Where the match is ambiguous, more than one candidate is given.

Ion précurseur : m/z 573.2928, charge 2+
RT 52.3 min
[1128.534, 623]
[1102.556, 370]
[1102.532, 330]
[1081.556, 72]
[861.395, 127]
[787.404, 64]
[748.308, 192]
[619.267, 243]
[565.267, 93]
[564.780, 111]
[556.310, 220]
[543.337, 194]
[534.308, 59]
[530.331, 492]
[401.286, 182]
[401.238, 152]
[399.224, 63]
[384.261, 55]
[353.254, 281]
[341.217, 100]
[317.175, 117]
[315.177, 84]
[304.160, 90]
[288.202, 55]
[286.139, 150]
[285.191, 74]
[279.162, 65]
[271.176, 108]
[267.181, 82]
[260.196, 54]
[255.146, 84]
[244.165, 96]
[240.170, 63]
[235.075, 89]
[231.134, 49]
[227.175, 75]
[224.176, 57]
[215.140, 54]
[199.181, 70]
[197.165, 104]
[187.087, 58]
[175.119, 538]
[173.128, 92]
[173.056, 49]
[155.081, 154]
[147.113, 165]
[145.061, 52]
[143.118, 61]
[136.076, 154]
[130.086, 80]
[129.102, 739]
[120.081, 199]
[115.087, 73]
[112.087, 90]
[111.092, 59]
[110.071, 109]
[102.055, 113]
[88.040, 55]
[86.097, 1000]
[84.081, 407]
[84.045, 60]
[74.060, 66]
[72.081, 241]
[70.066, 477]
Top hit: unidentified

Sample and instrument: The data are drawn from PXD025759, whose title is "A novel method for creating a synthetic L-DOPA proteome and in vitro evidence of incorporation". Sample: Homo sapiens. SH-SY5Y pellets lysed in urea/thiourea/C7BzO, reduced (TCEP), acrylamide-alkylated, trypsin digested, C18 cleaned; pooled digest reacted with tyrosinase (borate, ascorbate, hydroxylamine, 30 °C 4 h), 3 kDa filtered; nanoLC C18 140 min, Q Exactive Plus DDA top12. Recorded for this sample: strain: SH-SY5Y; material: cell lysate tryptic digest (pooled, untreated cells); treatment: tyrosinase conversion; dose: tyrosinase:peptide 1:1. The protease here was trypsin.